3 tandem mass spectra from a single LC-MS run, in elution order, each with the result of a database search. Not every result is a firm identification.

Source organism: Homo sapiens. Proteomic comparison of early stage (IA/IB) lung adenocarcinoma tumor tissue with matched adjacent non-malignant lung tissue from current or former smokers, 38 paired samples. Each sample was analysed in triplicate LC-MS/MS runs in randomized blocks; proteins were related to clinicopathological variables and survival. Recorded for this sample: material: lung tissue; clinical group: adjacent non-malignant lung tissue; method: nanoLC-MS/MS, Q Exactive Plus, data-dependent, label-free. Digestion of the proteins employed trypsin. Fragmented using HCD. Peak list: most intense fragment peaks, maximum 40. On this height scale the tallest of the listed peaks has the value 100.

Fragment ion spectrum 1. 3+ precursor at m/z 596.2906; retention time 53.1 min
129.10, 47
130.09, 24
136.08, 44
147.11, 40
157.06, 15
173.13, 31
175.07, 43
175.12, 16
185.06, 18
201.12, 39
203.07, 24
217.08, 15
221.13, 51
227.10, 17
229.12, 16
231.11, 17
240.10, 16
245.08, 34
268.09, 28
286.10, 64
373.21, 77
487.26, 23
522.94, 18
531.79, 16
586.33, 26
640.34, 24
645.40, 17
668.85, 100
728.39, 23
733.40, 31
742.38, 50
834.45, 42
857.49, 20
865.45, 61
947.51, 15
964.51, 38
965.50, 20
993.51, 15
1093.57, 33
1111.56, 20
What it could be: {"N(+0.98)STFGSVEVHNLQPEK": 0.99}
PTMs: deamidation on N1; Precursor mass error: -1.9 ppm; Explained intensity: 59%
Annotation: y1-18 129.10, y1-17 130.09, y1 147.11, a2 175.07, b2-18 185.06, int VE-28 201.12, b2 203.07, int PE 227.10, int VE 229.12, b3-18 286.10, y3 373.21, y11(2+) 640.34, y12(2+) 668.85, y6 728.39, y13(2+) 742.38, y7 865.45, y8-17 947.51, y8 964.51, y9 1093.57

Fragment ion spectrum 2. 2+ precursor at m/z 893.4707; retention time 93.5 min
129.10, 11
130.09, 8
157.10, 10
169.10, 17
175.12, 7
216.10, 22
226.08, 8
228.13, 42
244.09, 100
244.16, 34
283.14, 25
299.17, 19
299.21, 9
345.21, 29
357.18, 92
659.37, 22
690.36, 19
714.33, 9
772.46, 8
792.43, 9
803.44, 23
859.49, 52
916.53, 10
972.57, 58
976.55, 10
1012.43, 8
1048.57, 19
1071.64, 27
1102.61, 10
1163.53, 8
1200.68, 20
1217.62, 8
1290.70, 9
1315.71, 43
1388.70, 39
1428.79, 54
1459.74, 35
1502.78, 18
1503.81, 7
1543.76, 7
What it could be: {"NEILDEVISLSQVTPK picked at isotope +1": 0.90}
PTMs: none; Explained intensity: 66%
Annotation: y1-18 129.10, y1-17 130.09, a2 216.10, b2-18 226.08, int QV 228.13, b2 244.09, y2 244.16, y3 345.21, b3 357.18, y6 659.37, b6 714.33, y7 772.46, y8 859.49, y9 972.57, y10 1071.64, y11 1200.68, y12 1315.71, y13 1428.79

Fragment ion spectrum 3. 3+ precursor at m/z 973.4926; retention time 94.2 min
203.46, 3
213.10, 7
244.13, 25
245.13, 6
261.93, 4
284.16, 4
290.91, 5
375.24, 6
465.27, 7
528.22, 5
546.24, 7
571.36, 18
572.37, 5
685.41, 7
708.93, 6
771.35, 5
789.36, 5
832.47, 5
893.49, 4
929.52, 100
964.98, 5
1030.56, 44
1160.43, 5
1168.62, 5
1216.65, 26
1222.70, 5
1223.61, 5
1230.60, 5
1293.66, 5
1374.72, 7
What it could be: {"SGVISDTELQQALSNGTWTPFNPVTVR picked at isotope +1": 0.50, "SGVISDTELQQALSN(+0.98)GTWTPFNPVTVR": 0.25, "SGVISDTELQQ(+0.98)ALSNGTWTPFNPVTVR": 0.05, "SGVISDTELQ(+0.98)QALSNGTWTPFNPVTVR": 0.05}
Annotation for the leading candidate: b3 244.13, int PF 245.13, y3 375.24, y8(2+) 465.27, y5 571.36, y6 685.41, b8-18 771.35, b8 789.36, y7 832.47, y8 929.52, y9 1030.56, y10 1216.65, y12 1374.72